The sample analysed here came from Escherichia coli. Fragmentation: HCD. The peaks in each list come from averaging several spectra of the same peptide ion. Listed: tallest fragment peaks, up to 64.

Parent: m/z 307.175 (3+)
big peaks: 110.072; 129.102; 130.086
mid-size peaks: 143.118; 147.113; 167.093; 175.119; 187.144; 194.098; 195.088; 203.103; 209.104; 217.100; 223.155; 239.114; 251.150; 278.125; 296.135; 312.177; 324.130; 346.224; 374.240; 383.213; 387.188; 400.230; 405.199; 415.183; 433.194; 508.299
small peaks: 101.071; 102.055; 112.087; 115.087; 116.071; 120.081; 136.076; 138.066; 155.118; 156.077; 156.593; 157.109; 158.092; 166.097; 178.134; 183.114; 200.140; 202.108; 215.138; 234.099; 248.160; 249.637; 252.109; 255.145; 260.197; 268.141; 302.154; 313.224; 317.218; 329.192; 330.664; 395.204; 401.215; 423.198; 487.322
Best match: HTGHIGGIK
Reliability: firm, 99%
Modifications: none
Theoretical neutral mass: 918.5035 Da
Matched intensity: 61%
Backbone bonds with an ion: 7 of 8
Species: Escherichia coli
Annotation:
- imm H, 110.072
- y1-H2O, 129.102
- y1-NH3, 130.086
- y1, 147.113
- internal-GH-CO, 167.093
- internal-GH, 195.088
- b4^2, 217.100
- internal-HI-CO, 223.155
- b2, 239.114
- internal-HI, 251.150
- y2, 260.197
- a3, 268.141
- b3-H2O, 278.125
- b3, 296.135
- b6^2, 302.154
- y3, 317.218
- b7^2, 330.664
- y4, 374.240
- y8-NH3^2, 383.213
- a4, 405.199
- b4-H2O, 415.183
- b4, 433.194
- y5, 487.322